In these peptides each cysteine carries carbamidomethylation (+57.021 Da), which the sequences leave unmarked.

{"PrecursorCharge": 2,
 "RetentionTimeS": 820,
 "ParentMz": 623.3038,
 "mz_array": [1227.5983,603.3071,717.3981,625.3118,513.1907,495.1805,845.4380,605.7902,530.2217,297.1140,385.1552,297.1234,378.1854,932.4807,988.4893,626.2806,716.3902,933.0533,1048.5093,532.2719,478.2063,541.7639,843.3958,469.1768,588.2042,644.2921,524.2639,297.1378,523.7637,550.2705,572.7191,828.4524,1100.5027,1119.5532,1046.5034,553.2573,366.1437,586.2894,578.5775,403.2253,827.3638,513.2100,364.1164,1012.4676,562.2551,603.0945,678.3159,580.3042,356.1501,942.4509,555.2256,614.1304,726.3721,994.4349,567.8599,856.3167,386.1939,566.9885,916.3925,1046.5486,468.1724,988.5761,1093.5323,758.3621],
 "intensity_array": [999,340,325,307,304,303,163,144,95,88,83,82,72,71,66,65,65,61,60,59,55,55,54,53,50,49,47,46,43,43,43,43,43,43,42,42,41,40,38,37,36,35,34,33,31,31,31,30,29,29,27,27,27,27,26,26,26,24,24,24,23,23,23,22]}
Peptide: QANSEIAENAAK
How sure: secure
Mass error: -5.3 ppm | Share of listed intensity explained: 30% | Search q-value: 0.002 | Protein match: GldL (gldL, Q5EGM4) | Protein's organism: Flavobacterium johnsoniae | Neutral mass: 1244.593 Da | Cleavage: one end was not made by the enzyme
Fragment annotation: 403.2253 [y4] | 532.2719 [y5 +E] | 603.3071 [y6 +A] | 716.3902 [y7 +I] | 845.4380 [y8 +E] | 932.4807 [y9 +S] | 1046.5034 [y10 +N] | 523.7637 [y10++] | 530.2217 [b5] | 843.3958 [b8 +IAE] | 586.2894 [y6-NH3] | 1100.5027 [y11-NH3] | 550.2705 [y11-H2O++] | 297.1234 [b3-NH3] | 513.1907 [b5-NH3] | 626.2806 [b6-NH3] | 524.2639 [y10++ iso1]

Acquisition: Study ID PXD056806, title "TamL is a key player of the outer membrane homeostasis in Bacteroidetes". Source organism: Flavobacterium johnsoniae. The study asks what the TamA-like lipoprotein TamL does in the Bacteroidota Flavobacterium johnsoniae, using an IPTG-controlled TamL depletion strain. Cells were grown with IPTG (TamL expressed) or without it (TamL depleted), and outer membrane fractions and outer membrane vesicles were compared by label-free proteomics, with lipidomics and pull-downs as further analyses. The sample: medium: CYE medium. Peptides were produced with trypsin as the protease. Measurements were performed with timsTOF Pro as the instrument.